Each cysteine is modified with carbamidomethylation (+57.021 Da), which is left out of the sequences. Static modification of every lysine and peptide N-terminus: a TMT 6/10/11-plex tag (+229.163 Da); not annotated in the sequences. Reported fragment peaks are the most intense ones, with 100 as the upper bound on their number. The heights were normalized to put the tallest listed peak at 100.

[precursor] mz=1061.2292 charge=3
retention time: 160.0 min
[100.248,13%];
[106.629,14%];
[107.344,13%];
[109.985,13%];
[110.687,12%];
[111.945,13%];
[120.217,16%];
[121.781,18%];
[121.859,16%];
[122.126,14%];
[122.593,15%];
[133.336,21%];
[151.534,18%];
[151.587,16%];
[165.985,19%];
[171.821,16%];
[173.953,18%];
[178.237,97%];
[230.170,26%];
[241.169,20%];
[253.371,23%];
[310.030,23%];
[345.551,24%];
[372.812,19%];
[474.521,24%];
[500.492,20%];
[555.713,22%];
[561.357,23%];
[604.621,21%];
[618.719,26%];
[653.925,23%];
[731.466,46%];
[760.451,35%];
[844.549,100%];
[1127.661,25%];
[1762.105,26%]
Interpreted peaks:
| m/z | ion |
|---|---|
| 561.357 | y3 +GQK |
| 760.451 | y5 +AQ |
| 731.466 | b5 |
| 844.549 | b6 +L |
| 1127.661 | b9 +PGE |
| 230.170 | tag ion |
Putative peptide: LFLGALPGEASSASFCLDGLWAQGQK [possible]

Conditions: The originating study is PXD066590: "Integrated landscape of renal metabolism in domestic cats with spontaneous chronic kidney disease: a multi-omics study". The sample is from Felis catus. Conditions of this sample: material: kidney medulla. For digestion, trypsin was used. Spectrometer: Orbitrap Fusion Lumos.